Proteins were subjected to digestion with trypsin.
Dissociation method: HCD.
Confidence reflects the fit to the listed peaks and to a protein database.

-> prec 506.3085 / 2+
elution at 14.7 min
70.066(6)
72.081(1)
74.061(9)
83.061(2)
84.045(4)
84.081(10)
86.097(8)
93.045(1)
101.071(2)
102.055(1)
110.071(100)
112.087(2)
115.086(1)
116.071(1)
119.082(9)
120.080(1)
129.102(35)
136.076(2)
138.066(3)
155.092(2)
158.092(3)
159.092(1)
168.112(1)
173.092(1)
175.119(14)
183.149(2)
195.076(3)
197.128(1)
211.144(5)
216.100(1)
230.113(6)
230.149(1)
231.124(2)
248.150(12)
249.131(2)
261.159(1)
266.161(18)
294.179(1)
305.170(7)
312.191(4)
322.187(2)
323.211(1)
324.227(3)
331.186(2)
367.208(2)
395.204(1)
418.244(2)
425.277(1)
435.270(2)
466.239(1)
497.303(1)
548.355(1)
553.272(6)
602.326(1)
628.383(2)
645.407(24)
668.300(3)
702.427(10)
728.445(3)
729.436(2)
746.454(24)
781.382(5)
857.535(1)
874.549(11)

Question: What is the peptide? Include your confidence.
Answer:
1) HKTPIIFR - 0.99

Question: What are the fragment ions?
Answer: P immonium (70.066); T immonium (74.061); K-17 immonium (84.081); L/I immonium (86.097); H immonium (110.071); R-17 immonium (112.087); F immonium (120.080); y1-17 (158.092); y1 (175.119); internal PI-28 (183.149); internal PI (211.144); internal KT (230.149); b2-18 (248.150); b2-17 (249.131); internal IF (261.159); b2 (266.161); internal TPI-18 (294.179); internal TPI (312.191); y2 (322.187); y5(2+) (323.211); internal PII (324.227); b3 (367.208); y3-17 (418.244); internal TPII (425.277); y3 (435.270); prec-18(2+) (497.303); y4 (548.355); y5-17 (628.383); y5 (645.407); y6-18 (728.445); y6 (746.454); y7 (874.549)
Likely co-fragmented peptide: TQLDSAGYR (2+, m/z 505.75): b2 (230.113); y3 (395.204); y4 (466.239); y5 (553.272); y6 (668.300); y7 (781.382)